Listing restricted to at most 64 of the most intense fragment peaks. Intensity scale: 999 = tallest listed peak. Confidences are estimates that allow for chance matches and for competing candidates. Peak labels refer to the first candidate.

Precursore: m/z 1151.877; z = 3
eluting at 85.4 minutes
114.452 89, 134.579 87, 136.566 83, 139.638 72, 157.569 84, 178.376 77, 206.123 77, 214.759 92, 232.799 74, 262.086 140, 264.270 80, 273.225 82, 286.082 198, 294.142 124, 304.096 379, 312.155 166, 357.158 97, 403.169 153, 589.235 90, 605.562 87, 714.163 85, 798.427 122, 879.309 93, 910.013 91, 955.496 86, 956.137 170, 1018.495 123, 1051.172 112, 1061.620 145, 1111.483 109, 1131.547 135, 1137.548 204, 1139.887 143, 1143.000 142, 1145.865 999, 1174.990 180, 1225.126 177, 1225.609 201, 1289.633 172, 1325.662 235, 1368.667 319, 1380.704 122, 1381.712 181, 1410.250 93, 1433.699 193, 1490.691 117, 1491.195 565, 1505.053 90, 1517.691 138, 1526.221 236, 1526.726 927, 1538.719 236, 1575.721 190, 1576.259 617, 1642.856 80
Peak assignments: 286.082 -> b2-H2O, 304.096 -> b2, 403.169 -> b3, 589.235 -> b5, 1061.620 -> y9, 1145.865 -> precursor-H2O+++, 1225.126 -> y21++, 1289.633 -> y22++, 1368.667 -> y24++, 1380.704 -> y12, 1381.712 -> y12 iso1, 1490.691 -> y26++, 1517.691 -> y27-NH3++, 1526.221 -> y27++
Leading candidate: (+42.01)-TC(+57.02)VADESAENC(+57.02)DKSLHTLFGDKLC(+57.02)TVATLR, good
PTMs: acetylation on the N-terminus, carbamidomethylation on C2, carbamidomethylation on C11 and carbamidomethylation on C24
Formula: C143H233N41O52S3
Intensity explained: 34%
From protein: Albumin (ALB, P02768)
Position in protein: 76-105
Organism: Homo sapiens
Measured neutral mass: 3452.609 Da
Order not shown by the fragments: T1-C2, S7-A8, N10-L18, F19-D21, K22-R30

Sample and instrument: organism=Homo sapiens. enzyme=trypsin. MS/MS fragmentation: HCD.